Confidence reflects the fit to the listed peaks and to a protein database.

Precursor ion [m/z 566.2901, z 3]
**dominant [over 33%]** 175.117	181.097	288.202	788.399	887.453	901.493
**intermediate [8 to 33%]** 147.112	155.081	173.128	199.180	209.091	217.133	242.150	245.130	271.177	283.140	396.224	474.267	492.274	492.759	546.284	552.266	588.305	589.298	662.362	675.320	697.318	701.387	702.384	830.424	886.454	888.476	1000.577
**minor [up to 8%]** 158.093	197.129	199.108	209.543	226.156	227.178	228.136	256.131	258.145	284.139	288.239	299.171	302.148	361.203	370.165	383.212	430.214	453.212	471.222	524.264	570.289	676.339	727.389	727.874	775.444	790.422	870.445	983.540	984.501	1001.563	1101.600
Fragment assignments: 158.093 is y1-17, 175.117 is y1, 199.108 is a2, 209.091 is b2-18, 256.131 is internal PGT, 383.212 is y3, 471.222 is internal PGTNT, 492.274 is y8-17^2+, 546.284 is y4, 570.289 is internal PGTNTV, 675.320 is y5, 697.318 is b7, 727.389 is y13-17^2+, 788.399 is y6, 901.493 is y7, 983.540 is y8-17, 1000.577 is y8, 1101.600 is y9
Match: EPPGTNTVILEYAHR [90%]
Mods: none
Elemental formula: C75H117N21O24
Monoisotopic mass: 1695.8580 Da
Mass error: -5.6 ppm
Bonds covered: 8 of 14
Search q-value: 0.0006
Protein match: Small membrane A-kinase anchor protein (C2orf88, Q9BSF0)
Position in protein: 50-64
Organism: Homo sapiens
Observed mass: 1695.848 Da
Stretches of unproven order: E1-N6, A13-H14

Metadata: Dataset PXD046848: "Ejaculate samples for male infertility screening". The sample material stems from Homo sapiens. Experimental condition: material: spermatozoa; clinical group: healthy normozoospermic fertile. Digestion enzyme: trypsin. Which instrument? Q Exactive HF.